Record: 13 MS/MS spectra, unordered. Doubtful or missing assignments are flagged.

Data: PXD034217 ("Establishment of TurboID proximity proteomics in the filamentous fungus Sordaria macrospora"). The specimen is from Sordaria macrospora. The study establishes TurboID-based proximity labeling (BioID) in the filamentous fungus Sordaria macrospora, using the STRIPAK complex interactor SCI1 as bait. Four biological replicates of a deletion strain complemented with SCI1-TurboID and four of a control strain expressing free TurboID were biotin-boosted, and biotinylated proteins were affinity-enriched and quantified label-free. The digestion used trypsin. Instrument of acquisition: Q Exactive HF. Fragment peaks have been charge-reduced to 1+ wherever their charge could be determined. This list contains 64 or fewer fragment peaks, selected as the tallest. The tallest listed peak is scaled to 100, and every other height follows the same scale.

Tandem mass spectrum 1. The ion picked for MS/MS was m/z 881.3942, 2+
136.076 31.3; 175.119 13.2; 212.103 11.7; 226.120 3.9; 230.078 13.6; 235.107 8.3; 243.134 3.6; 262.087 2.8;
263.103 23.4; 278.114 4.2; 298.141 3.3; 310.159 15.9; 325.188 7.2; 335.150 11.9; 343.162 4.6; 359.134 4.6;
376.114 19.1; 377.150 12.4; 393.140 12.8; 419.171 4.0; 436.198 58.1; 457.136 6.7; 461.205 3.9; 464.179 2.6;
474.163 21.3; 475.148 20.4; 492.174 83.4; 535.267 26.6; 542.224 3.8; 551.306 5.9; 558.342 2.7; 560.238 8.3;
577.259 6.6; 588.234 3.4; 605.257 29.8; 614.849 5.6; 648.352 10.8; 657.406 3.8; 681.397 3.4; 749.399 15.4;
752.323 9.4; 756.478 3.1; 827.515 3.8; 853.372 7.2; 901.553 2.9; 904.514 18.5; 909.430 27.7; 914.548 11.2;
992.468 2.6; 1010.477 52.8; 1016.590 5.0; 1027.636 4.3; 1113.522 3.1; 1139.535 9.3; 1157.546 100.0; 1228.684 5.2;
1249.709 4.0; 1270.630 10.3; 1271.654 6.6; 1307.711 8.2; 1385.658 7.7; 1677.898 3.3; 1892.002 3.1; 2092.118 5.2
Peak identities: 1157.546 y9 | 492.174 b4 | 436.198 y3 | 1010.477 y8 | 136.076 imm(Y) | 605.257 b5 | 909.430 y7 | 535.267 y4 | 263.103 b2 | 474.163 b4-H2O | 475.148 b4-NH3 | 749.399 y6 | 230.078 int ND | 175.119 y1 | 393.140 int YND | 377.150 b3 | 335.150 y2 | 648.352 y5 | 1270.630 y10 | 752.323 b6 | 1139.535 y9-H2O | 235.107 a2 | 1385.658 y11 | 853.372 b7 | 577.259 a5 | 343.162 int NDI | 359.134 b3-H2O | 278.114 int YN | 419.171 y3-NH3 | 588.234 b5-NH3 | 262.087 int TC(cam) | 992.468 y8-H2O | 464.179 a4
Best hit: (fo)-AYNDIFTC(cam)TLVTC(cam)R (prob. 0.75)

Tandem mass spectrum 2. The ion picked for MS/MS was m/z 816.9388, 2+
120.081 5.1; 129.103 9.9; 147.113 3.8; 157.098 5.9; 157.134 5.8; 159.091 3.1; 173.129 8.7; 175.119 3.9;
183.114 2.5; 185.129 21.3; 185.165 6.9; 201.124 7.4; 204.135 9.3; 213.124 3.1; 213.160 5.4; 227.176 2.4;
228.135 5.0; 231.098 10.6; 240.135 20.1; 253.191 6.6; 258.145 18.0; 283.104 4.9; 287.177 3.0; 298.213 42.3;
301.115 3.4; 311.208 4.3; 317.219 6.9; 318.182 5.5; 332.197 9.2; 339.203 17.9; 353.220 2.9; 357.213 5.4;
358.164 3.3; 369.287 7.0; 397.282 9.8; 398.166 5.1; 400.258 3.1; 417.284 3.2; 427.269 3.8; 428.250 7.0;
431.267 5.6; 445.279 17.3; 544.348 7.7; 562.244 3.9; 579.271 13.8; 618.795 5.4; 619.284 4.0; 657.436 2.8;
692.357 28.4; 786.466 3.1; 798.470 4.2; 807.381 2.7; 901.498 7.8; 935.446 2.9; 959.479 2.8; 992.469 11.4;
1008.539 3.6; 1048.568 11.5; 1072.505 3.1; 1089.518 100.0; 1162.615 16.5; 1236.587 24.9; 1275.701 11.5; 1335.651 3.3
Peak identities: 1089.518 y10 | 298.213 b3 | 692.357 y5 | 1236.587 y11 | 185.129 b2 | 579.271 y4 | 992.469 y9 | 397.282 b4 | 544.348 b5 | 369.287 a4 | 185.165 int LV-CO | 157.134 a2 | 618.795 y11++ | 213.160 int LV | 398.166 int PGGAD | 120.081 imm(F) | 175.119 y1 | 562.244 y4-NH3 | 301.115 int GGAD | 1335.651 y12 | 935.446 y8 | 807.381 y6 | 227.176 int LL
Best hit: ALLVFPGGADLPFC(cam)R (prob. 0.99)
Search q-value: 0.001
Source protein: BPL/LPL catalytic domain-containing protein (SMACR_00725, A0A8S9A2F1)
Residues: 62-76
Peptide ends: one end was not made by the enzyme
Residues the ladder does not order: A1-L2, G8-A9, P12-C14

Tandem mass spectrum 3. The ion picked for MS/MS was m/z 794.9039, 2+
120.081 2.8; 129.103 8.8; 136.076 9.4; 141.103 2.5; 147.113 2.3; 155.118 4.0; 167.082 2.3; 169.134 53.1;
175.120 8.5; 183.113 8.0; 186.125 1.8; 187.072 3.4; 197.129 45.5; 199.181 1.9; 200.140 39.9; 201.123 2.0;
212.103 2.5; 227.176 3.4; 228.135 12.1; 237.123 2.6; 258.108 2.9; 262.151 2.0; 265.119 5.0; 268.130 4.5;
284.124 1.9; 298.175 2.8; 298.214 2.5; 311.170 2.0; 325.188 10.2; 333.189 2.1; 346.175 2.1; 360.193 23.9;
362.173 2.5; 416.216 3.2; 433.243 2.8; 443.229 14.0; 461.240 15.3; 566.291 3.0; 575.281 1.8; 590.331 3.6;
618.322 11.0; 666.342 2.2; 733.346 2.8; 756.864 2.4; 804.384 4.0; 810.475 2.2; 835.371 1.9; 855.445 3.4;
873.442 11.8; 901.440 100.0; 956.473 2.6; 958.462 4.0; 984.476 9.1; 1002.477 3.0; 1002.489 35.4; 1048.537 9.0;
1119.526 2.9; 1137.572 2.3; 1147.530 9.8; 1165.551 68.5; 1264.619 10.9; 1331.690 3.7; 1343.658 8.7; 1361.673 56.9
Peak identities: 901.440 y9 | 1165.551 y11 | 1361.673 y13 | 169.134 int PV-CO | 197.129 int PV | 200.140 a2 | 1002.489 y10 | 360.193 int PVY | 461.240 int PVYT | 228.135 b2 | 618.322 y6 | 1264.619 y12 | 325.188 b3 | 136.076 imm(Y) | 984.476 y10-H2O | 1343.658 y13-H2O | 175.120 y1 | 265.119 int YT | 804.384 y8 | 187.072 int AD | 733.346 y7 | 237.123 int YT-CO | 362.173 int YTP | 333.189 y3 | 262.151 y2 | 284.124 int PAD
Best hit: NLPVYTPADS(fo)AVASR (prob. 0.85)
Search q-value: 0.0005
Source protein: Transketolase (SMACR_04018, A0A8S8ZPE7)
Residues: 346-360
Residues the ladder does not order: N1-L2, S10-V12

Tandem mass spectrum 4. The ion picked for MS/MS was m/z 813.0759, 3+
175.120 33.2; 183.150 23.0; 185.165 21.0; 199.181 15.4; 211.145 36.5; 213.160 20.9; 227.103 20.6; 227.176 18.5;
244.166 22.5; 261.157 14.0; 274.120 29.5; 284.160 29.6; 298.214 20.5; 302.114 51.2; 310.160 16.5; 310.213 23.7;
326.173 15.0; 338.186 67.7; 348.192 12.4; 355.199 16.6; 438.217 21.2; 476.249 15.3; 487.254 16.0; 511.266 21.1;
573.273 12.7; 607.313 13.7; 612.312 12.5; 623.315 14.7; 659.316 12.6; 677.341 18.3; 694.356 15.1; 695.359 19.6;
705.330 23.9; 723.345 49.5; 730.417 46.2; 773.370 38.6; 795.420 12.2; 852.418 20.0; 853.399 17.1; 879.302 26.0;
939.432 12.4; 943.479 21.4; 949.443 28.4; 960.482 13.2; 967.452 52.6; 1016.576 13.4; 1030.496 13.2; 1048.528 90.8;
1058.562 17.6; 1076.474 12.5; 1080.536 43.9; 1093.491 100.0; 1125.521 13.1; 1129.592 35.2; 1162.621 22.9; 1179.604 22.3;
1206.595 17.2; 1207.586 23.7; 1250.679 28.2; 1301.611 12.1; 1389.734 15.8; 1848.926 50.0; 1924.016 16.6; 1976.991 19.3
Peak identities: 967.452 y10 | 723.345 b7 | 1080.536 y11 | 284.160 int SVP | 949.443 b9 | 705.330 b7-H2O | 310.213 int VPL | 1179.604 y12 | 852.418 y9 | 1389.734 y14 | 476.249 y5 | 694.356 y7 | 326.173 int VPE | 623.315 y6 | 261.157 y2 | 1030.496 b10-H2O
Best hit: GHQVS(fo)SVPEVPLVIDSAAFSGANK (prob. 0.30) or GHQVSS(fo)VPEVPLVIDSAAFSGANK (prob. 0.30) or (fo)-GHQVSSVPEVPLVIDSAAFSGANK (prob. 0.25)
Same sequence; the site is what is uncertain.
Source protein: Large ribosomal subunit protein uL4 C-terminal domain-containing protein (SMACR_02606, A0A8S9A057)
Residues: 140-163

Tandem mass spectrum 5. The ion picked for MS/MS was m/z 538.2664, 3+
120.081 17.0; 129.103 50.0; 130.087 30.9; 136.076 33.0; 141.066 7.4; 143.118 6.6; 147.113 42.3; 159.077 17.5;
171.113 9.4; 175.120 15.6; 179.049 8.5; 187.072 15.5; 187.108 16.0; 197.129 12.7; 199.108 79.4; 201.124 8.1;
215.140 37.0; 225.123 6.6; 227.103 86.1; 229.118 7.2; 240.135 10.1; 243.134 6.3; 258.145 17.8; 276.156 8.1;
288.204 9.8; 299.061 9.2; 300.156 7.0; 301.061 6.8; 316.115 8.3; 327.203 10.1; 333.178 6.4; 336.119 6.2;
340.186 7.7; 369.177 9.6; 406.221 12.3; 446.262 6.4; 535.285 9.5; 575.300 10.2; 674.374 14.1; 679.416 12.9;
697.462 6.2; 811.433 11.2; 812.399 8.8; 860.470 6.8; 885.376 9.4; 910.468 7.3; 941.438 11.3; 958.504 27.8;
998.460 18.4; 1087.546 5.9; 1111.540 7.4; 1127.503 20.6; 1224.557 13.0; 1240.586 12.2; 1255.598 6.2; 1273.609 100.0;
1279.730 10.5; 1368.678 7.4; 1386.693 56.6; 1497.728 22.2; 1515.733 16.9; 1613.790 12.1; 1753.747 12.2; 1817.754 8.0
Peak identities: 129.103 y1-H2O | 147.113 y1 | 130.087 y1-NH3 | 258.145 y2-H2O | 674.374 y6 | 1224.557 b10 | 276.156 y2 | 446.262 y4
Best hit: QDKLERMIDGLEK with a potassium ion in place of a proton (+37.956 Da); the site is not settled (prob. 0.40)

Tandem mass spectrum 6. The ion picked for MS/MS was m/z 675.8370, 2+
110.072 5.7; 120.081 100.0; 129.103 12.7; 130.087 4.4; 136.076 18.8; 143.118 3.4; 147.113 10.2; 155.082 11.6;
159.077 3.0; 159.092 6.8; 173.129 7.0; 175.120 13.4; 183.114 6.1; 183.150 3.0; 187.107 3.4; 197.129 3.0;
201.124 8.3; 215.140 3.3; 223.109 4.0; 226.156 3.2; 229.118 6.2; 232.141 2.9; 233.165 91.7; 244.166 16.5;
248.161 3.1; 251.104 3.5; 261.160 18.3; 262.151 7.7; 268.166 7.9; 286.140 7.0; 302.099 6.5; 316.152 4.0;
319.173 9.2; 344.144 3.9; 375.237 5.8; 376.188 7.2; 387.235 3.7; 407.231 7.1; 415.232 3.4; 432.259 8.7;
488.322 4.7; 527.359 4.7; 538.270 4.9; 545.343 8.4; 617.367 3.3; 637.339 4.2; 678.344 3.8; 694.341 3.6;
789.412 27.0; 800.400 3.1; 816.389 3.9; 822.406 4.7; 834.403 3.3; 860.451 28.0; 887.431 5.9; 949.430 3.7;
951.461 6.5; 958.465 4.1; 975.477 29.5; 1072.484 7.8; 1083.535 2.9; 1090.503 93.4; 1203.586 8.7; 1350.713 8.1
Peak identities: 120.081 imm(F) | 1090.503 y9 | 233.165 a2 | 975.477 y8 | 860.451 y7 | 789.412 y6 | 261.160 b2 | 175.120 y1 | 1203.586 y10 | 201.124 int LS | 1072.484 y9-H2O | 262.151 y2 | 376.188 b3 | 173.129 int LS-CO | 302.099 int D(cam)E | 229.118 int LD | 183.114 int LS-H2O | 375.237 y3 | 488.322 y4 | 344.144 int LDD | 617.367 y5
Best hit: FLDDAD(cam)ELLSR (prob. 0.70)

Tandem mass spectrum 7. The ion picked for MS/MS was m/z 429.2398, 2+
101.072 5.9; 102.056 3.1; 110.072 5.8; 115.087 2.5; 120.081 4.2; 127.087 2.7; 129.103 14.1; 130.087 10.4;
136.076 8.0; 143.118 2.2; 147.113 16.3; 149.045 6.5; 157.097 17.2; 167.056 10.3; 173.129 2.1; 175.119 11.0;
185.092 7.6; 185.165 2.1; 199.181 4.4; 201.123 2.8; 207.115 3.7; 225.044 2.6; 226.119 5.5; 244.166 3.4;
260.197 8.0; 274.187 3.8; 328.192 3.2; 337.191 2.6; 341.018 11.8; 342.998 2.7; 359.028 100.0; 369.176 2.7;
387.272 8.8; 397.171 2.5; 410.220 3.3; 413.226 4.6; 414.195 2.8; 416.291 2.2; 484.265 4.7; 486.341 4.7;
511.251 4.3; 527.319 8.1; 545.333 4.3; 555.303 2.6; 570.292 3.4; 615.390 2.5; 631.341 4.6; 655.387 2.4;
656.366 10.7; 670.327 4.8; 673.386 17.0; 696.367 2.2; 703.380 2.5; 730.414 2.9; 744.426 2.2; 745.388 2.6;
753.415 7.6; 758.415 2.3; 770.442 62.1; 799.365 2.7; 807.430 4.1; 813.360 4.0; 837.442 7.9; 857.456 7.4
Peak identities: 770.442 y7 | 157.097 a2 | 673.386 y6 | 147.113 y1 | 129.103 y1-H2O | 656.366 y6-NH3 | 130.087 y1-NH3 | 527.319 y5-H2O | 260.197 y2 | 185.092 b2 | 753.415 y7-NH3 | 101.072 imm(Q) | 511.251 int PQT(fo)GV | 545.333 y5 | 328.192 y6-H2O++ | 655.387 y6-H2O | 416.291 y4
Best hit: SPQT(fo)GVIK (prob. 0.90)
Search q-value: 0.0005
Source protein: Uncharacterized protein (SMACR_01282, A0A8S8ZXI4)
Residues: 710-717
Residues the ladder does not order: G5-V6

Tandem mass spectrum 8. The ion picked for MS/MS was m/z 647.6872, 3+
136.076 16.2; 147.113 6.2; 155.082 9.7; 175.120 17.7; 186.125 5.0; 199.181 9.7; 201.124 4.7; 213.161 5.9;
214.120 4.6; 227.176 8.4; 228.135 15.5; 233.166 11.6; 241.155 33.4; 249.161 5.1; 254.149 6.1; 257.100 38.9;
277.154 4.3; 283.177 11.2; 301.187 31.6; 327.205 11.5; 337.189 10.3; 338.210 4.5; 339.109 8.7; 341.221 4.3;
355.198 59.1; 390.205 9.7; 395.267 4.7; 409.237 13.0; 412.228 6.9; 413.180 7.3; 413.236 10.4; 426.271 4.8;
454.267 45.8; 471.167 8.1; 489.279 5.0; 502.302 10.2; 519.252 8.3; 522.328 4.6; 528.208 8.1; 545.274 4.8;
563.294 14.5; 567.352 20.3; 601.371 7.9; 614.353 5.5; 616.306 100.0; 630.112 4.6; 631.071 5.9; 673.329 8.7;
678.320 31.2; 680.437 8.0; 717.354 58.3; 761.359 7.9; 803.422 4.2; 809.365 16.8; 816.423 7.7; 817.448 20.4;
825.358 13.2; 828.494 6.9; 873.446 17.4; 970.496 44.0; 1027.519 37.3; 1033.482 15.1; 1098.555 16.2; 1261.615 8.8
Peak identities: 616.306 y5 | 355.198 b3 | 717.354 y6 | 454.267 b4 | 970.496 y9 | 1027.519 y10 | 241.155 b2 | 567.352 b5 | 175.120 y1 | 873.446 y8 | 1098.555 y11 | 136.076 imm(Y) | 228.135 int LN | 327.205 a3 | 337.189 b3-H2O | 199.181 int LI-CO | 155.082 int GP | 1261.615 y12 | 227.176 int LI | 519.252 y4 | 680.437 b6 | 816.423 y7 | 254.149 int PGV | 213.161 a2 | 249.161 int IY-CO | 186.125 int NV-CO | 426.271 a4 | 201.124 int VT | 214.120 int NV | 277.154 int IY
Best hit: (fo)-VLNVLIYAGPGVTPESQR (prob. 0.85)
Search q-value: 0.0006
Source protein: BPL/LPL catalytic domain-containing protein (SMACR_00725, A0A8S9A2F1)
Residues: 11-28
Residues the ladder does not order: V1-L2, E15-Q17

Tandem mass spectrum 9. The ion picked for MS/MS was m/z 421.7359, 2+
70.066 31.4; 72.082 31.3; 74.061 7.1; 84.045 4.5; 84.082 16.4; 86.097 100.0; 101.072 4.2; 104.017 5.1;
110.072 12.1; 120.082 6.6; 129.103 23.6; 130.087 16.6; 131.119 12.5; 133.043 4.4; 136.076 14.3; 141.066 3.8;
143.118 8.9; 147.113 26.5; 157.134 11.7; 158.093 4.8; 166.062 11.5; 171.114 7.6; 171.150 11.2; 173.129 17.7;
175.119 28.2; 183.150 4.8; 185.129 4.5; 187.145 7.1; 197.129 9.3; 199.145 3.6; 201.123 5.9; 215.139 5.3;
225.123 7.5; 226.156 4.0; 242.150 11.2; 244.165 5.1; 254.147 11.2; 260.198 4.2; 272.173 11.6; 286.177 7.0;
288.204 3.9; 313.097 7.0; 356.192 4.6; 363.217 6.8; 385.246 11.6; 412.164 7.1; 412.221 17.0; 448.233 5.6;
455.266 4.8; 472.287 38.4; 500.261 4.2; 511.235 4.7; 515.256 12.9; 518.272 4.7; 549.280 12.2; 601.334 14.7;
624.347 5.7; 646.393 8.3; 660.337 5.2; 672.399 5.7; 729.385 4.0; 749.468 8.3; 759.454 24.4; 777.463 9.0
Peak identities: 86.097 imm(L/I) | 472.287 y4 | 70.066 imm(P) | 175.119 y1 | 601.334 y5 | 242.150 b2 | 225.123 b2-NH3 | 158.093 y1-NH3 | 455.266 y4-NH3 | 356.192 y6-H2O++ | 84.045 imm(E-H2O) | 101.072 imm(Q) | 729.385 y6 | 288.204 y2
Best hit: LQEPSLR (prob. 0.85)
Residues the ladder does not order: P4-S5

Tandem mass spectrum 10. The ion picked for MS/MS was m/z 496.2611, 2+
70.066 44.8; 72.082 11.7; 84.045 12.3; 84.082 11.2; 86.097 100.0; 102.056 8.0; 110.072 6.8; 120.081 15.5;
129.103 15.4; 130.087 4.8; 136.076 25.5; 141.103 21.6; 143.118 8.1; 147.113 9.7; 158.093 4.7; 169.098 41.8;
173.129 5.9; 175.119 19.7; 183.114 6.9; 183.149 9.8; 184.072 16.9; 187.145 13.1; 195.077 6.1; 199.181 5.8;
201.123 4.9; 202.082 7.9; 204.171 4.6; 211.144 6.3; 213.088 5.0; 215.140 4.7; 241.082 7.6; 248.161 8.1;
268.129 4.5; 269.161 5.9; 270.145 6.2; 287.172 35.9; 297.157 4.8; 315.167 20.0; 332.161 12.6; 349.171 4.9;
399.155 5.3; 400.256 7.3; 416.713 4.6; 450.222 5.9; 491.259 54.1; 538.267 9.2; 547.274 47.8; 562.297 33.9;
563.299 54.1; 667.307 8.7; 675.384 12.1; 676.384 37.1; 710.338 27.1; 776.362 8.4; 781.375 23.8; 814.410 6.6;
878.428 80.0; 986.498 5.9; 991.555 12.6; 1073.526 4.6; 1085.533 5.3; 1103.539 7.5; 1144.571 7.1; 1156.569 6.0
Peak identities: 86.097 imm(L/I) | 878.428 y8 | 547.274 y5 | 70.066 imm(P) | 710.338 y6 | 136.076 imm(Y) | 781.375 y7 | 129.103 y1-H2O | 332.161 int PAY | 84.082 imm(K-NH3) | 183.149 a2 | 147.113 y1 | 211.144 b2 | 450.222 y4 | 349.171 y3 | 130.087 y1-NH3
Best hit: IPAYPTSS(fo)K (prob. 0.45) or IPAYPTS(fo)SK (prob. 0.40)
Same sequence; the site is what is uncertain.
Source protein: SGT1 protein (SMACR_03192, A0A8S9A196)
Residues: 378-386

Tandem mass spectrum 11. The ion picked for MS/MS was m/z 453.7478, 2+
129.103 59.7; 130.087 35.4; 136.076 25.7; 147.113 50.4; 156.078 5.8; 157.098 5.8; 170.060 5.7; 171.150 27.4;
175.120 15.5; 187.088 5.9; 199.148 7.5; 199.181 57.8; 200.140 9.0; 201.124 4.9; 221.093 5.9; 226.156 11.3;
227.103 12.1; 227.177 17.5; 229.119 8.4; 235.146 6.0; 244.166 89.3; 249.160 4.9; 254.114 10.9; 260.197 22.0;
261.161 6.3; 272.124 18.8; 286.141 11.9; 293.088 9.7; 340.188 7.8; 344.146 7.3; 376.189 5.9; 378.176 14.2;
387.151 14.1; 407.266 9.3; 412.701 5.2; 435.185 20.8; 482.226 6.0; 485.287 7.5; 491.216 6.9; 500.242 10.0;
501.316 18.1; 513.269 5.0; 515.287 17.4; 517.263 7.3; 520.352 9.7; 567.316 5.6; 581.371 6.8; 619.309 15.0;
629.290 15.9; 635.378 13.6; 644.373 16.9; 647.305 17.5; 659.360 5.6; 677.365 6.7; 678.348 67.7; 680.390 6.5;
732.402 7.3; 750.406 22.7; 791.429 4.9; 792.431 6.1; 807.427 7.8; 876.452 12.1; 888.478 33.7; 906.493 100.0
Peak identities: 906.493 precursor | 129.103 a1 | 147.113 y1 | 130.087 y1-NH3 | 750.406 y6 | 260.197 y2 | 272.124 b2 | 647.305 b5 | 629.290 b5-H2O | 619.309 a5 | 387.151 b3 | 635.378 y5 | 254.114 b2-H2O | 500.242 b4 | 520.352 y4 | 407.266 y3 | 344.146 int DDL | 732.402 y6-H2O | 491.216 int DDLF | 482.226 b4-H2O | 376.189 int DLF | 157.098 b1
Best hit: (fo)-KDDLFIK (prob. 0.90)
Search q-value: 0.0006
Source protein: Elongation factor 2 (SMACR_00852, A0A8S9A7J5)
Residues: 424-430
Residues the ladder does not order: none

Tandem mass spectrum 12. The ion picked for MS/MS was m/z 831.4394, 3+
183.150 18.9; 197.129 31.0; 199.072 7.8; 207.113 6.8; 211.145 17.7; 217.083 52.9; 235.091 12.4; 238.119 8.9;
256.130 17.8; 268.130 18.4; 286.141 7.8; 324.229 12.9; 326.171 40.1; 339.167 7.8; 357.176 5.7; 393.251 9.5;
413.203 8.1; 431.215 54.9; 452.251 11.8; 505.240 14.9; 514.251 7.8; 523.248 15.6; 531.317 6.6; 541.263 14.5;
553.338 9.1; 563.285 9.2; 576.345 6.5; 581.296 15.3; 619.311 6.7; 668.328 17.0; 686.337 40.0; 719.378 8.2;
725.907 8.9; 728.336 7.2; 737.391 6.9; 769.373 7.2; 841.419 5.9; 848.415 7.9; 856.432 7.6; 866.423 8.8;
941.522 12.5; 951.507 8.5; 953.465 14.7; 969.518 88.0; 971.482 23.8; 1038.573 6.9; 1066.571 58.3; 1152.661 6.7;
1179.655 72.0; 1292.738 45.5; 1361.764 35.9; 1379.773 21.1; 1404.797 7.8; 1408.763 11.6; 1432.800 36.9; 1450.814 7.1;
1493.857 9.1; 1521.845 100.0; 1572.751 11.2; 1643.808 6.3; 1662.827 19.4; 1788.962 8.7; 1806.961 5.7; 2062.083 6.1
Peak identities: 1521.845 b15 | 969.518 b9 | 1179.655 b11 | 1066.571 b10 | 431.215 y4 | 217.083 y2-H2O | 1292.738 b12 | 326.171 int PVE | 686.337 y7 | 1432.800 b14-H2O | 1361.764 b13-H2O | 197.129 int PV | 1379.773 b13 | 183.150 int LP-CO | 268.130 int PST-H2O | 256.130 int APS | 211.145 int LP | 668.328 y7-H2O | 581.296 int PGTPVE | 953.465 y10-H2O | 541.263 int PSTPGT | 324.229 int LPI | 941.522 a9 | 235.091 y2 | 452.251 int PGTPV | 553.338 int PILSAA | 1493.857 a15 | 238.119 int APS-H2O | 725.907 b14++ | 1788.962 b18-H2O | 951.507 b9-H2O | 413.203 y4-H2O | 286.141 int PST | 514.251 y5-H2O | 856.432 b8 | 769.373 y8-H2O | 1450.814 b14 | 1038.573 a10 | 357.176 int APST
Best hit: KLGHSEFGLPILSAAPSTPGTPVES (prob. 0.90)
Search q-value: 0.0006
Source protein: Biotin carboxylase (SMACR_09567, A0A8S8ZG96)
Residues: 1133-1157
Peptide ends: one end was not made by the enzyme
Residues the ladder does not order: K1-G8, P16-T18, P19-T21, P22-V23, E24-S25

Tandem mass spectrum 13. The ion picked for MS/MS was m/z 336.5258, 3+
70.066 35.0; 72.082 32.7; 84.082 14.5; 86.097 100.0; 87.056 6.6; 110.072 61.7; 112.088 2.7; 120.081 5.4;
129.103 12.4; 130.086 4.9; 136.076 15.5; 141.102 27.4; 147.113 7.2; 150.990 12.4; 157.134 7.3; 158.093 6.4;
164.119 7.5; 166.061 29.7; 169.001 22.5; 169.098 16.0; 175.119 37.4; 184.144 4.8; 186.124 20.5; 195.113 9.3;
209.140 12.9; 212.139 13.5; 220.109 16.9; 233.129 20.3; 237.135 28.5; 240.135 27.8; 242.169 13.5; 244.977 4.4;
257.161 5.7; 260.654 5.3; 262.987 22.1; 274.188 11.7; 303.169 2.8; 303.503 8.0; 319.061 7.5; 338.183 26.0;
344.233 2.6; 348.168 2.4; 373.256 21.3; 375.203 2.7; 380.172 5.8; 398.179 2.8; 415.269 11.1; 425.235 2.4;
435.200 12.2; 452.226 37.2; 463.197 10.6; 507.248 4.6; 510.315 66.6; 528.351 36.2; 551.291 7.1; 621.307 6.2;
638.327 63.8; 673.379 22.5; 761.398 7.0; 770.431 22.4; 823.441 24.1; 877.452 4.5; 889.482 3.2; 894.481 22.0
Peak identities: 86.097 imm(L/I) | 638.327 y5 | 175.119 y1 | 452.226 y3 | 72.082 imm(V) | 338.183 y2 | 823.441 y6 | 894.481 y7 | 136.076 imm(Y) | 435.200 y3-NH3 | 157.134 a2 | 551.291 y4 | 87.056 imm(N) | 158.093 y1-NH3 | 621.307 y5-NH3 | 877.452 y7-NH3 | 112.088 imm(R-NH3)
Best hit: LAK(cam)SVNYR (prob. 0.85)
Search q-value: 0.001
Source protein: Pyruvate carboxylase (SMACR_05967, A0A8S8ZUM7)
Residues: 285-292
Residues the ladder does not order: none